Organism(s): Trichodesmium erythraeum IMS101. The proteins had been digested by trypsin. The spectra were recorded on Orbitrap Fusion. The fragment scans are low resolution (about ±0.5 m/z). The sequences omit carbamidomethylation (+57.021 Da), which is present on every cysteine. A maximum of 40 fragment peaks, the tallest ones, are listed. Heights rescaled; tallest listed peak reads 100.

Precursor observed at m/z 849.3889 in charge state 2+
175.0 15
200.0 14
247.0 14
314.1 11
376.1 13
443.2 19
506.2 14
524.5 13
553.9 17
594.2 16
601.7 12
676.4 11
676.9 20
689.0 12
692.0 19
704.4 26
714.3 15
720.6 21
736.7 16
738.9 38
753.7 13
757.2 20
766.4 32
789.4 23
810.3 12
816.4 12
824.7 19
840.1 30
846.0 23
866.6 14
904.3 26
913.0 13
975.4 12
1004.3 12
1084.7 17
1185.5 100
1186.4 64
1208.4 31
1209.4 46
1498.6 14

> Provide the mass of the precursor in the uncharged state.
1696.763 Da, from (m/z − 1.00728) × 2.

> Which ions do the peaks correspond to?
y1	175.0
y5	594.2
y6	757.2
y7	904.3
y8	975.4
y10	1185.5
y12++	714.3
y13	1498.6
b2	200.0
a8	766.4
precursor-H2O++	840.1
y10 isotope	1186.4

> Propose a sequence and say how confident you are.
AQANQPLAFYSGCDR
Probability: 99%
Runners-up: nothing close

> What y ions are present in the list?
y1, y5, y6, y7, y8, y10, y12 and y13.